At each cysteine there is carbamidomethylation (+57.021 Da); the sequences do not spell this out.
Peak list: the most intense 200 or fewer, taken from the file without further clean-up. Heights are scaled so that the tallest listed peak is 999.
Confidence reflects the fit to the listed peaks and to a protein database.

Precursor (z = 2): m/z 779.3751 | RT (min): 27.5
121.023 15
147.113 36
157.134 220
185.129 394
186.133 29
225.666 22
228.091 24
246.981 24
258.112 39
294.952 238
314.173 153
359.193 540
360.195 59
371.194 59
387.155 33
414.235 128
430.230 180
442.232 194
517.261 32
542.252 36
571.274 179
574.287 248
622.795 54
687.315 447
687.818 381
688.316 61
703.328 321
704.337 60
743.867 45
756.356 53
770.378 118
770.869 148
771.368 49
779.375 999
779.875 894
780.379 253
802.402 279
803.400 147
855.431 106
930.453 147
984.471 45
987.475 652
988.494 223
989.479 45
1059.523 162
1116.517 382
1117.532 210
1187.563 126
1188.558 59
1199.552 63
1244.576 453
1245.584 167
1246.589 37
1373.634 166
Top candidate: ALEGAEGQVEGSAPDK - near certain
Mods: none | Molecular formula: C64H104N18O27 | Calculated monoisotopic mass: 1556.7318 Da | Share of listed intensity explained: 90% | Backbone bonds with an ion: 14 of 15 | Source protein: cAMP-dependent protein kinase inhibitor gamma (PKIG, Q9Y2B9) | Protein positions: 46-61
Assignments:
147.113  y1
157.134  a2
185.129  b2
186.133  b2 13C
314.173  b3
359.193  y3
360.195  y3 13C
371.194  b4
387.155  int(EGAE)
414.235  a5
430.230  y4
442.232  b5
517.261  y5
571.274  b6
574.287  y6
622.795  y13++
687.315  y14++
687.818  y14++ 13C
688.316  y14++ 13C2
703.328  y7
704.337  y7 13C
743.867  y15++
756.356  b8
770.378  precursor-H2O++
770.869  precursor-NH3++
771.368  precursor-NH3++ 13C
779.375  precursor++
779.875  precursor++ 13C
780.379  precursor++ 13C2
802.402  y8
803.400  y8 13C
855.431  b9
930.453  y9
984.471  b10
987.475  y10
1116.517  y11
1187.563  y12
1188.558  y12 13C
1199.552  b13
1244.576  y13
1245.584  y13 13C
1246.589  y13 13C2
1373.634  y14

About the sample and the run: Organism: Homo sapiens. Fragmentation was carried out by HCD.